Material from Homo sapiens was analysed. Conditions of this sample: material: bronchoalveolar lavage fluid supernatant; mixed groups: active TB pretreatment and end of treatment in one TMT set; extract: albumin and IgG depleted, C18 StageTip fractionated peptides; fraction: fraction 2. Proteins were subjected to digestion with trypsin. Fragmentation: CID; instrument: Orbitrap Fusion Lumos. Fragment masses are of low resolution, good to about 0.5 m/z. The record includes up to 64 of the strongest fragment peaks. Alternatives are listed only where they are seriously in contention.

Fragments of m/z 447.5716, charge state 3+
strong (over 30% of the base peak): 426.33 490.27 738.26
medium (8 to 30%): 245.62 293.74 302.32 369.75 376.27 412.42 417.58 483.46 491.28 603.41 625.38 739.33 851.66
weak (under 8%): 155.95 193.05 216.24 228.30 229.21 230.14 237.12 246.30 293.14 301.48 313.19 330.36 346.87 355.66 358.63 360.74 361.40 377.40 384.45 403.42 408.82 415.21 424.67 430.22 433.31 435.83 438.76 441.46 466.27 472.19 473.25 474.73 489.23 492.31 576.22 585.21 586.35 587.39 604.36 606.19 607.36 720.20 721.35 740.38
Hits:
#1 DHENELLNK[TMT6plex], 0.98
Calculated monoisotopic mass: 1339.6935 Da
Bonds covered: 4 of 8
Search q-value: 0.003
Source protein: Complement C2 (C2, P06681)
Residues: 602-610
Neutral mass: 1339.693 Da
Stretches of unproven order: D1-E5
Marked peaks: [(376.27, "y1"), (490.27, "y2"), (245.62, "y2^2+"), (603.41, "y3"), (302.32, "y3^2+"), (313.19, "b5^2+"), (738.26, "b6"), (369.75, "b6^2+"), (426.33, "b7^2+"), (483.46, "b8^2+"), (473.25, "y2-17"), (586.35, "y3-17"), (377.40, "y1 iso1"), (491.28, "y2 iso1"), (587.39, "y3-17 iso1"), (739.33, "b6 iso1")]